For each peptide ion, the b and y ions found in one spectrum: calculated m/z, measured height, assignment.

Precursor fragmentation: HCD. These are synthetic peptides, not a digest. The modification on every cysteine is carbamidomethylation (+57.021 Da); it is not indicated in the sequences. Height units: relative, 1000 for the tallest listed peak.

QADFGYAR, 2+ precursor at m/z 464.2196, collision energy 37
175.119 / 390 (y1), 200.103 / 40 (b2), 246.156 / 210 (y2), 307.158 / 10 (y5++), 315.130 / 10 (b3), 409.219 / 190 (y3), 466.241 / 1000 (y4), 613.309 / 540 (y5)
728.336 / 320 (y6), 799.373 / 90 (y7)

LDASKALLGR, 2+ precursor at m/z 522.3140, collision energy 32
175.119 / 90 (y1), 229.118 / 460 (b2), 232.140 / 130 (y2), 300.155 / 160 (b3), 329.224 / 130 (y6++), 345.224 / 150 (y3), 372.740 / 140 (y7++), 387.187 / 50 (b4)
408.259 / 530 (y8++), 458.309 / 370 (y4), 465.772 / 610 (y9++), 515.282 / 30 (b5), 529.346 / 1000 (y5), 586.320 / 80 (b6), 657.441 / 380 (y6), 699.404 / 30 (b7)
744.473 / 430 (y7), 812.488 / 10 (b8), 815.510 / 340 (y8), 930.537 / 200 (y9)

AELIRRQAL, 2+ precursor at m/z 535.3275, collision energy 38
132.102 / 258 (y1), 201.087 / 903 (b2), 203.139 / 65 (y2), 314.171 / 290 (b3), 370.232 / 355 (b6++), 378.746 / 355 (y6++), 434.262 / 226 (b7++), 435.288 / 516 (y7++)
487.299 / 226 (y4), 499.809 / 65 (y8++), 583.356 / 97 (b5), 739.457 / 1000 (b6)

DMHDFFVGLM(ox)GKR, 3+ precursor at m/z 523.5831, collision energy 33
175.119 / 396 (y1), 180.621 / 22 (y3++), 247.075 / 33 (b2), 254.139 / 209 (y4++), 303.214 / 44 (y2), 310.681 / 220 (y5++), 339.192 / 428 (y6++), 360.235 / 626 (y3)
384.134 / 275 (b3), 388.726 / 176 (y7++), 397.152 / 33 (b6++), 446.687 / 22 (b7++), 462.260 / 121 (y8++), 475.197 / 33 (b8++), 499.161 / 396 (b4), 507.271 / 758 (y4)
535.794 / 77 (y9++), 593.308 / 187 (y10++), 620.355 / 165 (y5), 646.229 / 714 (b5), 661.837 / 231 (y11++), 677.376 / 1000 (y6), 776.445 / 187 (y7), 793.297 / 736 (b6)
892.366 / 77 (b7), 923.513 / 44 (y8), 949.387 / 275 (b8), 1062.471 / 33 (b9), 1070.582 / 22 (y9), 1185.609 / 22 (y10)